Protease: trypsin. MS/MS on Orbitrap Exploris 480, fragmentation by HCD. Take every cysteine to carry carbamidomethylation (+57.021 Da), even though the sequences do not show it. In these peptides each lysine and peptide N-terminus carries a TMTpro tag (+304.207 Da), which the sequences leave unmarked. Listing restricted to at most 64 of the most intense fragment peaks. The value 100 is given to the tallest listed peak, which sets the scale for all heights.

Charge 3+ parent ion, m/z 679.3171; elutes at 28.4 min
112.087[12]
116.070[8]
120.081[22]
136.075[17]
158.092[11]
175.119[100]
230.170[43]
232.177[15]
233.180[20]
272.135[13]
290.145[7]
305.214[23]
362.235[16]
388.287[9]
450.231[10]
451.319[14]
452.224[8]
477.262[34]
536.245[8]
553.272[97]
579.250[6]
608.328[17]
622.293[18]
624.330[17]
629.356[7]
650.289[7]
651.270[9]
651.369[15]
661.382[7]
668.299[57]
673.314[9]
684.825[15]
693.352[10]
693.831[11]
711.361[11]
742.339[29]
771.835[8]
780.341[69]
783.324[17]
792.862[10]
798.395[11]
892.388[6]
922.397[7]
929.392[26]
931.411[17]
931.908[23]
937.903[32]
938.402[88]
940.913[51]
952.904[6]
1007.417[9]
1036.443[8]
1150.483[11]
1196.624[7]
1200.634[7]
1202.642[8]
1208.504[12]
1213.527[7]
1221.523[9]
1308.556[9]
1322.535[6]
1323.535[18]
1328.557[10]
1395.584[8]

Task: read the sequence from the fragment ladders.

The uncharged mass of the precursor at m/z 679.3171 (3+) is 2034.929 Da.

y ions read from the C-terminal end; the starting point is water plus a proton (19.018):
y1 175.119: +156.101 = R
y3 452.224: +277.105 = possibly N + Y (order not shown)
y4 553.272: +101.048 = T
y5 668.299: +115.027 = possibly D
y6 783.324: +115.025 = D
The whole peptide (MH+) lies 1252.61 above the last y ion, matching a gap that this step does not resolve

The b ions, taken from the N-terminus, build up from a proton (1.007):
b1 362.235: +361.228 = G with the terminal +304.21
b2 477.262: +115.027 = D
b3 624.330: +147.068 = F
b4 711.361: +87.031 = S
b5 798.395: +87.034 = S

Joining the ladders at b 798.395 and y 783.324: 455.23 = a gap that this step does not resolve

These steps get as far as GDFSS{455.23}D{115.027}T{277.105}R, leaving the gaps open.

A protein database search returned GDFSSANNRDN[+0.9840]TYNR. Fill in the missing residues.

455.23 = ANNR (calculated 455.224)
115.027 = N[+0.9840] (calculated 115.027)
277.105 = YN (calculated 277.106)
Peptide mass: 2034.932 Da (calculated).

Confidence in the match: 99%
Ion assignments: Imm-R-NH3 (112.09); Imm-F (120.08); Imm-Y (136.08); y1-NH3+ (158.09); y1+ (175.12); y2-NH3+ (272.14); cleaved tag (305.21); b1+ (362.24); y3+ (452.22); b2+ (477.26); y4-NH3+ (536.25); y4+ (553.27); b3+ (624.33); y5-H2O+ (650.29); y5-NH3+ (651.27); y5+ (668.30); precursor-H2O+++ (673.31); b10++ (684.83); b4-H2O+ (693.35); b4+ (711.36); b11++ (742.34); y13-NH3++ (771.84); y13++ (780.34); y6+ (783.32); b12++ (792.86); b5+ (798.40); y7-NH3+ (922.40); b14++ (931.41); b14++ 13C (931.91); y8-NH3+ (1036.44); y9-NH3+ (1150.48); y10-NH3+ (1221.52); y11-NH3+ (1308.56); y12-NH3+ (1395.58)